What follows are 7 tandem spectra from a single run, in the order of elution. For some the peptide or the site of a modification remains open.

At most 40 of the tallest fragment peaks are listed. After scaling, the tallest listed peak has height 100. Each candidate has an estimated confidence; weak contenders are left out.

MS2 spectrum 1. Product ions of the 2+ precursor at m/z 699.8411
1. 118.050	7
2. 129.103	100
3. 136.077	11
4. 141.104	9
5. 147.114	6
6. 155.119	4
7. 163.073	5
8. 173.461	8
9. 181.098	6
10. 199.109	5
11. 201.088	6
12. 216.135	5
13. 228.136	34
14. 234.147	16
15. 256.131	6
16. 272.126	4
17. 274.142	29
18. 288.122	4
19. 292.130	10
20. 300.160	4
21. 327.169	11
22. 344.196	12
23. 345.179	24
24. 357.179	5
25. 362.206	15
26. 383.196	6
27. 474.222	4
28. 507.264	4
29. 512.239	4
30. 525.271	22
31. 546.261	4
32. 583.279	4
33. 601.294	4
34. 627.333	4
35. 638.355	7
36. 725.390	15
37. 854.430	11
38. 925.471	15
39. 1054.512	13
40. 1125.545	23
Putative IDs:
- SK[Carboxymethyl]AEAESLYQSK (confidence 70%)
Peak labels: y(1)-H2O 129.10, imm Y 136.08, y(1) 147.11, int. AE 201.09, y(2)-H2O 216.14, y(2) 234.15, b(2)-H2O 256.13, int. AEA 272.13, b(2) 274.14, int. AES 288.12, int. YQ 292.13, b(3)-H2O 327.17, y(3)-H2O 344.20, b(3) 345.18, y(3) 362.21, b(4) 474.22, y(4)-H2O 507.26, y(4) 525.27, b(10)++ 583.28, y(5) 638.36, y(6) 725.39, y(7) 854.43, y(8) 925.47, y(9) 1054.51, y(10) 1125.55

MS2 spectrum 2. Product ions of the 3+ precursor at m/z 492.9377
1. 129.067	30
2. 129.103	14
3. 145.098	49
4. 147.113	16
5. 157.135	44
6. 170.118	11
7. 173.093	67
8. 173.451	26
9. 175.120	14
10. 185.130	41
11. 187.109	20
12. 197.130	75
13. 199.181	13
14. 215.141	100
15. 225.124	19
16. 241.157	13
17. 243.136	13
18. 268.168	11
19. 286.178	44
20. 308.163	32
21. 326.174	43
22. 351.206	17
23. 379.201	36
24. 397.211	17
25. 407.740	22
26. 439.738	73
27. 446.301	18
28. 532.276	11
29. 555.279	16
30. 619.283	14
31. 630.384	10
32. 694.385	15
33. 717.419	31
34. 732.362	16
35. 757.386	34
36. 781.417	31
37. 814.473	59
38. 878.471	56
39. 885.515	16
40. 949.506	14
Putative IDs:
- EITALAPSTM[Oxidation]K[Carboxymethyl]IK (confidence 70%)
Peak labels: y(1)-H2O 129.10, y(1) 147.11, a(2) 215.14, b(2)-H2O 225.12, b(2) 243.14, int. ITA-H2O 268.17, int. ITA 286.18, b(3)-H2O 326.17, b(4)-H2O 397.21, y(7)-CH4SO++ 407.74, y(7)++ 439.74, y(3) 446.30, int. PSTM[Oxidation]K[Carboxymethyl] 619.28, y(5)-CH4SO 630.38, y(5) 694.39, y(6)-CH4SO 717.42, int. PSTM[Oxidation]K[Carboxymethyl]I 732.36, y(6) 781.42, y(7)-CH4SO 814.47, y(7) 878.47, y(8)-CH4SO 885.52, y(8) 949.51

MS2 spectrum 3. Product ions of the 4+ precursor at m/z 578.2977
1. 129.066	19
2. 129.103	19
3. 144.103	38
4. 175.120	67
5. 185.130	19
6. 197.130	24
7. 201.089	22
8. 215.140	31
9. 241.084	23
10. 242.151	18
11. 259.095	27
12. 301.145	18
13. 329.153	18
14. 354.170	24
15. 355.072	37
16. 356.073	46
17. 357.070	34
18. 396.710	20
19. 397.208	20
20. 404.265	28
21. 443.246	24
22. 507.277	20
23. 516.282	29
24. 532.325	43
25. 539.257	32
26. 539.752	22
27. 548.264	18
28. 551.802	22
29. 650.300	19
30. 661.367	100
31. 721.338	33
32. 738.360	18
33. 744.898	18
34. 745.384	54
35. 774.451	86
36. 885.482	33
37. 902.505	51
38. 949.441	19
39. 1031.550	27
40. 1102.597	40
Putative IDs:
- QK[Carboxymethyl]HSQAVEELAEQLEQTKR (confidence 70%)
Peak labels: y(1) 175.12, int. LA 185.13, int. AE 201.09, int. EE-H2O 241.08, int. QL 242.15, int. EE 259.10, y(3) 404.27, y(7)-NH3++ 443.25, y(8)-H2O++ 507.28, y(8)++ 516.28, y(4) 532.33, b(4) 539.26, b(9)-NH3++ 539.75, b(9)++ 548.26, y(9)++ 551.80, b(5)-NH3 650.30, y(5) 661.37, b(6)-NH3 721.34, b(6) 738.36, y(6) 774.45, y(7)-NH3 885.48, y(7) 902.51, b(8)-NH3 949.44, y(8) 1031.55, y(9) 1102.60

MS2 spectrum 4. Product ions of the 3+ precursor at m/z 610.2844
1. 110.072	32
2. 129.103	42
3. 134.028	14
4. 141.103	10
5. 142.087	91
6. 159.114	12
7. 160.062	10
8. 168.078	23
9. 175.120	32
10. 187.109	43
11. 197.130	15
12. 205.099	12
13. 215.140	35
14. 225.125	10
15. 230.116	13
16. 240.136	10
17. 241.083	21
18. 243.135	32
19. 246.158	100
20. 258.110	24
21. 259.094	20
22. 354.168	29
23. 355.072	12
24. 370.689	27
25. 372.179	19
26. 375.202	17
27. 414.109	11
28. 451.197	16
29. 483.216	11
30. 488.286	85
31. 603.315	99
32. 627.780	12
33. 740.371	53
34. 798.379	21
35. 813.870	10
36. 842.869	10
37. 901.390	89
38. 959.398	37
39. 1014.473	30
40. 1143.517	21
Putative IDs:
- K[Carboxymethyl]QELEEIC[Carboxymethyl]HDLEAR (confidence 40%)
Peak labels: imm H 110.07, a(1) 159.11, y(1) 175.12, int. EL-CO 215.14, int. EL-H2O 225.13, int. QE-CO 230.12, int. EE-H2O 241.08, int. EL 243.14, y(2) 246.16, int. QE 258.11, int. EE 259.09, int. ELE-H2O 354.17, y(6)++ 370.69, int. ELE 372.18, y(3) 375.20, int. C[Carboxymethyl]HD 414.11, y(7)++ 451.20, y(4) 488.29, y(5) 603.32, y(10)-H2O++ 627.78, y(6) 740.37, y(7) 901.39, y(8) 1014.47, y(9) 1143.52

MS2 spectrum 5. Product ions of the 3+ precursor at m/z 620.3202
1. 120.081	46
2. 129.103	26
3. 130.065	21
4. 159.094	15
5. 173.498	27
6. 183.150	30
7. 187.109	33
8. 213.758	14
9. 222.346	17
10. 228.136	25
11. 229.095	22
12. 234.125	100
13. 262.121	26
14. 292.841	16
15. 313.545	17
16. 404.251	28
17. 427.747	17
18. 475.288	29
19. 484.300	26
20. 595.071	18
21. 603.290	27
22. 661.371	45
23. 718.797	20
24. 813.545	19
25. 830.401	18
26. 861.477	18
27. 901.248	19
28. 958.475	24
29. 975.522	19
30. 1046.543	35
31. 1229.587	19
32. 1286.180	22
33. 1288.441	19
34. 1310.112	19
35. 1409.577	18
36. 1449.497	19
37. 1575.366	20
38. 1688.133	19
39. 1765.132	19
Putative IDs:
- NFINNPLAQADWAAK[Carboxymethyl]K (confidence 35%)
Peak labels: imm F 120.08, y(1)-H2O 129.10, imm W 159.09, int. IN 228.14, int. NN 229.10, a(2) 234.13, b(2) 262.12, y(3) 404.25, y(4) 475.29, b(5) 603.29, y(5) 661.37, y(7)-NH3 830.40, y(8)-NH3 958.48, y(9) 1046.54

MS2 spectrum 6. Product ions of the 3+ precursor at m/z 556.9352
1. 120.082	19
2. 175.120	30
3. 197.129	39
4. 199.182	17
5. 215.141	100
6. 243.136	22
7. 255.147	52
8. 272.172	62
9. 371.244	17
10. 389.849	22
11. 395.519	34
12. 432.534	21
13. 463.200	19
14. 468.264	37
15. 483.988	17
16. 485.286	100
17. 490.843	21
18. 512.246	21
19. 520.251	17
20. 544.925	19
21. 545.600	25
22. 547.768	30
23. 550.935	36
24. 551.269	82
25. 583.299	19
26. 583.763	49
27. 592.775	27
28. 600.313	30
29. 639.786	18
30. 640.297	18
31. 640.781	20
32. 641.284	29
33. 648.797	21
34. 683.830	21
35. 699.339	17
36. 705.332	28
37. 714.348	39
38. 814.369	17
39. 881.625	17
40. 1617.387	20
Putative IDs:
- ELLEQISAFDNVPR with a calcium ion in place of two protons (+37.947 Da); the site is not settled (confidence 40%)
Peak labels: imm F 120.08, y(1) 175.12, int. VP 197.13, a(2) 215.14, b(2) 243.14, y(2)-NH3 255.15, y(2) 272.17, y(3) 371.24, y(8)-H2O++ 463.20, y(4)-NH3 468.26, y(4) 485.29, precursor-H2O+++ 550.94, y(10)++ 592.78, y(12)-NH3++ 705.33

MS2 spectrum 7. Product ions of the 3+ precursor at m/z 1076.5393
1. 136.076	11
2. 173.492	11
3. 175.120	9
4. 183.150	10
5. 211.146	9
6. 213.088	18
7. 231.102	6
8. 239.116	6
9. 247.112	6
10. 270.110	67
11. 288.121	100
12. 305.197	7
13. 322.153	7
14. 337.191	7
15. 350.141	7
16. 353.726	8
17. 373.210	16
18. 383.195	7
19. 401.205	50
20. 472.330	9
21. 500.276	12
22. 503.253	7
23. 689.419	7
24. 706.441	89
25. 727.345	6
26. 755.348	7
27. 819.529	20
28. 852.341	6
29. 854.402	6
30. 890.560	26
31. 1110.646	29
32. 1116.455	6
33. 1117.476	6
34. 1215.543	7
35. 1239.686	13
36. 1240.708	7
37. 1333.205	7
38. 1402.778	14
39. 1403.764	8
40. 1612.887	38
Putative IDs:
- [Formyl]-TTGIVM[Oxidation]DSGDGVTHTVPIYEGYALPHAILR (confidence 40%)
Peak labels: imm Y 136.08, y(1) 175.12, int. PI-CO 183.15, int. PI 211.15, b(2)-H2O 213.09, b(2) 231.10, int. TH 239.12, int. VM[Oxidation] 247.11, b(3)-H2O 270.11, b(3) 288.12, y(5)++ 305.20, y(6)++ 353.73, a(4) 373.21, b(4)-H2O 383.20, b(4) 401.21, y(4) 472.33, b(5) 500.28, int. PIYE 503.25, y(6)-NH3 689.42, y(6) 706.44, y(7) 819.53, y(8) 890.56, y(10) 1110.65, y(11) 1239.69, y(12) 1402.78, y(14) 1612.89

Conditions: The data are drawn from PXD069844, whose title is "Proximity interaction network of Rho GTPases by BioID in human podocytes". The sample was obtained from Homo sapiens. Doxycycline-induced BirA-Rho GTPase, 50 uM biotin 16 h, RIPA lysis, streptavidin pulldown, gel stacking band, trypsin digestion, nanoLC 3 h gradient, Orbitrap Fusion HCD, Mascot search. Experimental condition: material: immortalized podocytes, streptavidin pulldown; treatment: BioID bait Cdc42; genotype: nucleotide-free mutant. Proteins were digested with trypsin. MS instrument: Orbitrap Fusion.